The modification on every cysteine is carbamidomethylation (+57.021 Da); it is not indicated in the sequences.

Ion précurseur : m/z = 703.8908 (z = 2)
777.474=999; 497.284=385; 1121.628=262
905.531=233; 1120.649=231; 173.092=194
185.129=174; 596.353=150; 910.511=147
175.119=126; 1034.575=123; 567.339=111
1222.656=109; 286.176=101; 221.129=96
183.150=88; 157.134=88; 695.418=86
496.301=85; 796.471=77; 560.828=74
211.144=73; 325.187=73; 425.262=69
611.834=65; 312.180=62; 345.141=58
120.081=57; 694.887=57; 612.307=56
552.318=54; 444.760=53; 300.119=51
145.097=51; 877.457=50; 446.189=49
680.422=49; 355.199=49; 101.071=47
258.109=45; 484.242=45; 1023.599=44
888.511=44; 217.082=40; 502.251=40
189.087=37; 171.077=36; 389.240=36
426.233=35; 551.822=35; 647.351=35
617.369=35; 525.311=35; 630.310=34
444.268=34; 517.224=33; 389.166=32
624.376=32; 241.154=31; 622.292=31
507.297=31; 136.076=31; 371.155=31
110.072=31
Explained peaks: 175.119 = y1, 312.180 = y2, 425.262 = y3, 496.301 = y4, 567.339 = y5, 680.422 = y6, 777.474 = y7, 389.240 = y7++, 905.531 = y8, 1034.575 = y9, 1222.656 = y11, 611.834 = y11++, 647.351 = y12++, 185.129 = b2, 286.176 = b3, 502.251 = b5, 630.310 = b6, 888.511 = y8-NH3, 444.760 = y8-NH3++, 355.199 = b4-H2O, 484.242 = b5-H2O, 157.134 = a2, 694.887 = precursor-H2O++, 145.097 = int AT-CO, 171.077 = int TS-H2O, 173.092 = int AT, 183.150 = int PI-CO, 189.087 = int TS, 211.144 = int PI, 217.082 = int SE, 258.109 = int EQ, 345.141 = int SEQ, 389.166 = int ATSE, 446.189 = int TSEQ, 101.071 = immonium Q, 110.072 = immonium H
Best hit: IATSEQPIAALHR [99%]
Theoretical neutral mass: 1405.7678 Da; Intensity explained: 61%; Bond coverage: 12 of 12; Precursor neutral mass: 1405.767 Da; Peptide ends: one end was not made by the enzyme; Order taken from the database: none

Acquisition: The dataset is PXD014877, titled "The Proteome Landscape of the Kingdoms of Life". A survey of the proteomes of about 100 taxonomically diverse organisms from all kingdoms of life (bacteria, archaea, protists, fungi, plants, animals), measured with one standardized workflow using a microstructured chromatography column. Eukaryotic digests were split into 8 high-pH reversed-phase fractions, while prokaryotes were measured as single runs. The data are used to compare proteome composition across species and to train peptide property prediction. Sample conditions: organism: Gallus gallus; fraction: high-pH fraction 7. The sample was digested using trypsin. Acquisition: HCD on Q Exactive.